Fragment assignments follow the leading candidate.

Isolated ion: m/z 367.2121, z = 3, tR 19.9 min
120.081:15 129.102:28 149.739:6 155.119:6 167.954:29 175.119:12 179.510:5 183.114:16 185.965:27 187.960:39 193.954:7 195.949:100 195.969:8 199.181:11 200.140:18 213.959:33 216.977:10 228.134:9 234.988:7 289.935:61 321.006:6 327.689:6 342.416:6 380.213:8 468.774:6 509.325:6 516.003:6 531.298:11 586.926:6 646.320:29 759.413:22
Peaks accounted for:
m/z 175.119: y1
m/z 531.298: y4
m/z 646.320: y5
m/z 759.413: y6
m/z 380.213: y6++
m/z 228.134: b2
m/z 200.140: a2
Peptide call: INIIDNNKR (high)
Formula: C46H82N16O15 | Error: -0.1 ppm | Intensity explained: 20% | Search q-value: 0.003 | Neutral mass: 1098.614 Da | Order not shown by the fragments: I1-N2, N6-K8

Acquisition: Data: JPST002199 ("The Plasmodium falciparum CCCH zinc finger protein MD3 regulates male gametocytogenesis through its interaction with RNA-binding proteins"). Conditions of this sample: organism: Plasmodium falciparum. Enzyme: trypsin. Fragmentation method: HCD.